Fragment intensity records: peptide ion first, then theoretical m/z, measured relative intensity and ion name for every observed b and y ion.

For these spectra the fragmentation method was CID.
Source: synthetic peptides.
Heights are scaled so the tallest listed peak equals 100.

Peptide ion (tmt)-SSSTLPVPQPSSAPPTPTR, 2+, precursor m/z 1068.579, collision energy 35
317.20	2	b1
373.22	2	y3
404.23	3	b2
491.27	8	b3
571.32	1	y5
592.31	36	b4
668.37	23	y6
705.40	59	b5
739.41	4	y7
772.93	1	y15 2+
802.45	11	b6
826.44	4	y8
901.52	56	b7
913.47	2	y9
1010.53	29	y10
1126.63	13	b9
1138.59	2	y11
1235.64	89	y12
1334.71	5	y13
1397.75	3	b12
1431.76	100	y14
1468.78	11	b13
1544.84	7	y15
1645.89	4	y16
1732.92	2	y17
1763.94	1	b16
1819.95	2	y18

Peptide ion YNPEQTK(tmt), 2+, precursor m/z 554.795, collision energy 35
278.11	6	b2
376.28	5	y1
416.24	100	y5 2+
473.26	1	y6 2+
477.32	7	y2
504.21	4	b4
605.38	6	y3
632.27	3	b5
733.32	2	b6
734.42	1	y4
831.48	14	y5

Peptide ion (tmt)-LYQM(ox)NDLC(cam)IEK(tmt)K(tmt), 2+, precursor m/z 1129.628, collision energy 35
343.25	2	b1
376.28	6	y1
506.32	6	b2
624.89	10	y6 2+
634.38	14	b3
733.53	50	y2
739.43	2	y8 2+
781.41	8	b4
812.94	3	y9 2+
862.58	15	y3
876.97	3	y10 2+
895.45	2	b5
941.99	10	b11 2+
958.50	10	y11 2+
975.66	9	y4
1010.48	59	b6
1135.69	6	y5
1248.78	100	y6
1283.60	4	b8
1363.80	6	y7
1396.68	10	b9
1477.84	16	y8
1525.72	20	b10
1624.88	4	y9
1752.94	4	y10
1882.98	9	b11
1916.00	9	y11

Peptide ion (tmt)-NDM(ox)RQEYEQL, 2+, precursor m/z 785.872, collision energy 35
459.24	100	b2
656.30	44	b8 2+
720.32	33	b9 2+
1112.50	56	y8

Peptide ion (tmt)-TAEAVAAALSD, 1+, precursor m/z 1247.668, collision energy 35
402.26	3	b2
531.30	17	b3
602.33	24	b4
701.40	40	b5
772.44	48	b6
843.48	67	b7
914.51	100	b8
1027.60	61	b9
1114.63	32	b10

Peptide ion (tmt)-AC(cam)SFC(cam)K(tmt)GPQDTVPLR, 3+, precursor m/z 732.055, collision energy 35
301.21	2	b1
385.26	5	y3
461.24	2	b2
484.32	2	y4
548.27	2	b3
585.37	42	y5
606.82	11	b6 2+
635.33	9	b7 2+
670.40	4	y10 2+
683.85	1	b8 2+
695.34	3	b4
700.40	16	y6
747.88	5	b9 2+
750.41	3	y11 2+
805.40	100	b10 2+
823.95	2	y12 2+
855.37	3	b5
855.92	20	b11 2+
867.46	4	y13 2+
905.46	22	b12 2+
925.51	6	y8
947.48	9	y14 2+
953.98	3	b13 2+
982.53	10	y9
1010.52	11	b14 2+